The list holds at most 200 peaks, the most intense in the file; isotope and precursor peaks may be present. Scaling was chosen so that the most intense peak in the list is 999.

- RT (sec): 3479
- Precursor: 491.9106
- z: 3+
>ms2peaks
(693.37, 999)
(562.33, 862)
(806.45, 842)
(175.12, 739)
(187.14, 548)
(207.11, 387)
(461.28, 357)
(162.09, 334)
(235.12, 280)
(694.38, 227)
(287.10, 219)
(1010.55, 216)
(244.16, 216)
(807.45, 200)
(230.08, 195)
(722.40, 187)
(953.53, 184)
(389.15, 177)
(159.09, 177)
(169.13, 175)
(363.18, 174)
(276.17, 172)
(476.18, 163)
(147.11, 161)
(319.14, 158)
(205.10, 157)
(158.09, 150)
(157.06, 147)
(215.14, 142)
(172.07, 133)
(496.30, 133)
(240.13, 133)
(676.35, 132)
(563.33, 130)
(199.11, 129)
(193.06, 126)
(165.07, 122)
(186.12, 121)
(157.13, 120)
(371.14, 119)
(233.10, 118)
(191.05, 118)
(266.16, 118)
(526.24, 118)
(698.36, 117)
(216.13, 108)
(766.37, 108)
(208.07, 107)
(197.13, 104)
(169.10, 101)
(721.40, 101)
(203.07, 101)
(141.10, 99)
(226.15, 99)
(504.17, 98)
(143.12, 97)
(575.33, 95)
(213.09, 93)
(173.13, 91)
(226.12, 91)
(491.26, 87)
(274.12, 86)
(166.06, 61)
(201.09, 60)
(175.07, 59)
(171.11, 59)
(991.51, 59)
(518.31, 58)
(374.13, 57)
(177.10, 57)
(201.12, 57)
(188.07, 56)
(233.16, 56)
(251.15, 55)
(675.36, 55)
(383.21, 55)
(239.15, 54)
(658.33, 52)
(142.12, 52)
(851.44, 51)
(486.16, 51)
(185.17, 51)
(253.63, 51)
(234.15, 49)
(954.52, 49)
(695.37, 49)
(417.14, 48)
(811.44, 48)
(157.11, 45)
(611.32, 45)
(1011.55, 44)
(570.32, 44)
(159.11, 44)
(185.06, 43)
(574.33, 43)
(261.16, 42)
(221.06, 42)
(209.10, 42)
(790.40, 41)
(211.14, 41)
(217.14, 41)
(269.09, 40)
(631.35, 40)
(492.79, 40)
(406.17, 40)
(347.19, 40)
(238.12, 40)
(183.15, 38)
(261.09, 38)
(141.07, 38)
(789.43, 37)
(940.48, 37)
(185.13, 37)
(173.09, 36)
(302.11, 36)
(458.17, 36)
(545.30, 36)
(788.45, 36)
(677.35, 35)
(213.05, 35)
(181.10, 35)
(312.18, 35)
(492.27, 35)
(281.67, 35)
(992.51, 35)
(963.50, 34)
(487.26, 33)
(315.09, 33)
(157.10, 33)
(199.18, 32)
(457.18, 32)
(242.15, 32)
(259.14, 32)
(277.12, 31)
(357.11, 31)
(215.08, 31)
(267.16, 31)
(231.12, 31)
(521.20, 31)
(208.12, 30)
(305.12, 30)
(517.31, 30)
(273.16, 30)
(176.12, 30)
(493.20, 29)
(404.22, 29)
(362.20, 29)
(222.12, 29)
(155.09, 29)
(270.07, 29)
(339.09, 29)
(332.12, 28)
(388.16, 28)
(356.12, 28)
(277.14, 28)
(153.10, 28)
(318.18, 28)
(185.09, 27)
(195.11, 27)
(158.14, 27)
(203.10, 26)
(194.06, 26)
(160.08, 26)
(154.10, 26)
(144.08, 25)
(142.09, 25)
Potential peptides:
#1 FSDNGFLMTGKTR - very high, 99%
Modifications: none | Elemental formula: C64H100N18O20S | Precursor mass error: +1.2 ppm | Intensity explained: 38% | Cleavages seen: 8 of 12 | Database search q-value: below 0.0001 | From protein: Beta-mannosidase (MANBA, A0A9L0TSA5) | Species: Equus caballus | Measured neutral mass: 1472.710 Da
Interpreted peaks: [(175.12, "y1"), (276.17, "y2"), (461.28, "y4"), (562.33, "y5"), (281.67, "y5(2+)"), (693.37, "y6"), (347.19, "y6(2+)"), (806.45, "y7"), (1010.55, "y9"), (521.20, "b5"), (157.11, "y1-H2O"), (158.09, "y1-NH3"), (545.30, "y5-NH3"), (675.36, "y6-H2O"), (676.35, "y6-NH3"), (788.45, "y7-H2O"), (789.43, "y7-NH3"), (332.12, "b3-H2O"), (504.17, "b5-NH3"), (207.11, "a2"), (493.20, "a5"), (287.10, "int(DNG)"), (318.18, "int(GFL)"), (319.14, "int(NGF)"), (374.13, "int(SDNG)"), (176.12, "y1+i"), (208.12, "a2+i"), (563.33, "y5+i"), (677.35, "y6-NH3+i"), (807.45, "y7+i"), (1011.55, "y9+i")]

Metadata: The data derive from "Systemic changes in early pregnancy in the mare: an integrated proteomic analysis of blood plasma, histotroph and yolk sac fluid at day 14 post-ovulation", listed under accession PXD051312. The sample originates from Equus caballus. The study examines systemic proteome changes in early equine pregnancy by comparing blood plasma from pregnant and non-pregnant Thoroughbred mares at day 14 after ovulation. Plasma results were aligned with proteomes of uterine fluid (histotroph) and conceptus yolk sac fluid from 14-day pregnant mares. The proteins underwent trypsin digestion. Fragmentation was carried out by HCD.